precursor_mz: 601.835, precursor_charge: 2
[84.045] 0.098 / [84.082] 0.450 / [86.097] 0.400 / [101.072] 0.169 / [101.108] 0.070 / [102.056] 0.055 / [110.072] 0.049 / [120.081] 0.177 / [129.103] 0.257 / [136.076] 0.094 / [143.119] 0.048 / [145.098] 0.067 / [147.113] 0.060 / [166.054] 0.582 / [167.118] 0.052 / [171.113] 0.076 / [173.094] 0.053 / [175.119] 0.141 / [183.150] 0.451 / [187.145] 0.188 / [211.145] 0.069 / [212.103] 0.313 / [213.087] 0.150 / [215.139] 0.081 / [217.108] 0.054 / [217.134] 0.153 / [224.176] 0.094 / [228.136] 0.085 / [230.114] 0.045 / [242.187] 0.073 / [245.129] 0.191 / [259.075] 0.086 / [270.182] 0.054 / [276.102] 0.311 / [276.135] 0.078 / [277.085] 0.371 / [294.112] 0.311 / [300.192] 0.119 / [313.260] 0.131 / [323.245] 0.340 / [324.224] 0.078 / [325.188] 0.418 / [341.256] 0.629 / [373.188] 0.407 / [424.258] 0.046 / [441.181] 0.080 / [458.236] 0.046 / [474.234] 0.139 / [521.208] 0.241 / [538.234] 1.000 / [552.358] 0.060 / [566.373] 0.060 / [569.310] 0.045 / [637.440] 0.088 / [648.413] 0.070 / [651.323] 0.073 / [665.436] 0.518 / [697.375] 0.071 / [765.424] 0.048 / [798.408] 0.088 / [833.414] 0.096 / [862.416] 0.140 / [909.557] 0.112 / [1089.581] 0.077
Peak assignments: 166.054 y1 +M[Oxidation], 294.112 y2 +Q, 441.181 y3 +F, 538.234 y4 +P, 651.323 y5 +I, 862.416 y7 +PN, 242.187 b2 +KL, 341.256 b3 +V, 665.436 b6 +PNI, 909.557 b8 +PF, 102.056 y1-CH4SO, 230.114 y2-CH4SO, 276.102 y2-H2O, 277.085 y2-NH3, 474.234 y4-CH4SO, 521.208 y4-NH3, 224.176 b2-H2O, 323.245 b3-H2O, 648.413 b6-NH3, 101.108 a1, 313.260 a3, 637.440 a6, 183.150 IP-CO internal, 211.145 IP internal, 212.103 PN internal, 217.134 PF-CO internal, 228.136 NI internal, 245.129 PF internal, 276.135 FQ internal, 325.188 PNI internal, 373.188 PFQ internal, 424.258 LVPN internal, 569.310 PNIPF internal, 84.045 imm(Q-NH3), 84.082 imm(K-NH3), 86.097 imm(L/I), 101.072 imm(Q), 120.081 imm(F)
Call: KLVPNIPFQM[Oxidation] (prob. 99%)
Theoretical neutral mass: 1201.6529 Da
Intensity explained: 80%
Bonds covered: 7 of 9
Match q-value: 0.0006
Protein: Pyruvate carboxylase (SMACR_05967, A0A8S8ZUM7)
Position in protein: 605-614
Protein's organism: Sordaria macrospora
Observed mass: 1201.655 Da

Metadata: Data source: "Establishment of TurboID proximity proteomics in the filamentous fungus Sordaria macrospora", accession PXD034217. Organism of origin: Sordaria macrospora. Sample details: material: mycelium; medium: Sordaria Westergaard's medium with 50 nM biotin and 40 mg/L arginine; time: 4 days growth; treatment: biotin boost 10 µM, 30 min; extract: biotin affinity purification (Strep-Tactin). Protein cleavage by trypsin. Instrument for these spectra: Q Exactive HF. Where isotope peaks gave a fragment's charge, it was converted to its singly charged m/z.